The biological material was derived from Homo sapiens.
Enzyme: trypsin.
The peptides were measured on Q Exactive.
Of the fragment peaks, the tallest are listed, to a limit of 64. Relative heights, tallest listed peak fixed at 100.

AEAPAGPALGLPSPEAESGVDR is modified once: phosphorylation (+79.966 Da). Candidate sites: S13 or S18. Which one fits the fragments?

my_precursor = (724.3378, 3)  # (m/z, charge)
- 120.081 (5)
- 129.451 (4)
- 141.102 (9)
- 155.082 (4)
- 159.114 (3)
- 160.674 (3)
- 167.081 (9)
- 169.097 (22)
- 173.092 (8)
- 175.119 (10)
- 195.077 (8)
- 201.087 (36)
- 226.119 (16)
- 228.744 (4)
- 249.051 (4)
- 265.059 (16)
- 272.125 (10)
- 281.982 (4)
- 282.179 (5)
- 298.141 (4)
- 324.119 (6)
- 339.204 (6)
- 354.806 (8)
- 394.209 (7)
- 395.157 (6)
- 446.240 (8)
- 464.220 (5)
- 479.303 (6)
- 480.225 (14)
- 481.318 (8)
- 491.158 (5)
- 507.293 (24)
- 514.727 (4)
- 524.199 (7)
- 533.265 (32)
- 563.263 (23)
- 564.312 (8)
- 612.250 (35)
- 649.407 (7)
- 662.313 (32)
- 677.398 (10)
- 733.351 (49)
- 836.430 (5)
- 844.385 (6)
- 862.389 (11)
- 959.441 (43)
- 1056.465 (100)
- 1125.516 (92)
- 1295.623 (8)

A modification at S13 accounts for y5 at 533.265, y7 at 733.351 and y9 at 959.441, whereas one at S18 does not. The residue carrying it is S13: AEAPAGPALGLPS[Phospho]PEAESGVDR.

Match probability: 99%
Peak identities:
ion	m/z
internal AP-CO	141.102
internal GP	155.082
internal AP	169.097
a2	173.092
y1	175.119
b2	201.087
internal PAG	226.119
internal PS[Phospho]	265.059
b3	272.125
internal EAP	298.141
internal GPAL	339.204
internal PAGPA	394.209
y4	446.240
y9^2	480.225
internal PS[Phospho]PE	491.158
internal PAGPAL	507.293
y10-H3PO4^2	514.727
y5	533.265
y11-H3PO4^2	563.263
y11^2	612.250
y6	662.313
y7	733.351
y8-H2O	844.385
y8	862.389
y9	959.441
y11-H3PO4	1125.516
y13-H3PO4	1295.623